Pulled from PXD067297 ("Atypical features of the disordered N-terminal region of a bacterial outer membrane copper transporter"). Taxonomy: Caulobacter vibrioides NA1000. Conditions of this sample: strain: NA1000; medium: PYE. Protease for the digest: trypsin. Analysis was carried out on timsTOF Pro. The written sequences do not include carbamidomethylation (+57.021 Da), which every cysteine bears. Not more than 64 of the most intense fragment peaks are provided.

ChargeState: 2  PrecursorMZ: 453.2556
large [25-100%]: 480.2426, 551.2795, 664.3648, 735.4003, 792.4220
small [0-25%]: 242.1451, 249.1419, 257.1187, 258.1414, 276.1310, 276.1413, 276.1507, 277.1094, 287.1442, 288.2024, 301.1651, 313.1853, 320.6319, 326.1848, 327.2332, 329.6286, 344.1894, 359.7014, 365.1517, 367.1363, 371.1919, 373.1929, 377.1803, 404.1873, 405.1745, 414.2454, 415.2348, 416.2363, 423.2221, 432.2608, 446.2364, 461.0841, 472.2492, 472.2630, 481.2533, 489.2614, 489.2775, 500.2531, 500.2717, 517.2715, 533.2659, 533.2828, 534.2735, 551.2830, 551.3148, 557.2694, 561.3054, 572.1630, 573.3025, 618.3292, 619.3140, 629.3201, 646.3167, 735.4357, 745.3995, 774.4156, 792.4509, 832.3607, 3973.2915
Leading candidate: LGALAGFEK
Chance of being right: 99%
Lower-ranked matches: none found
Mods: none; Calculated mass: 904.5018 Da; Share of listed intensity explained: 65%; Protein match: Phosphomannomutase/phosphoglucomutase (CCNA_02347, A0A0H3CAF5); Protein positions: 337-345; Species: Caulobacter vibrioides; Specificity: one end was not made by the enzyme; Residues whose order the peaks leave open: E8-K9
Matched peaks:
y2+: 276.1507
y3+: 423.2221
y4+: 480.2426
y5+: 551.2830
y5++: 276.1413
y6+: 664.3648
y7+: 735.4003
y8+: 792.4220
b3+: 242.1451
y2-H2O+: 258.1414
y5-H2O+: 533.2659
y8-H2O+: 774.4156
internal AGF: 276.1310
internal GALA: 313.1853
internal AGFE: 405.1745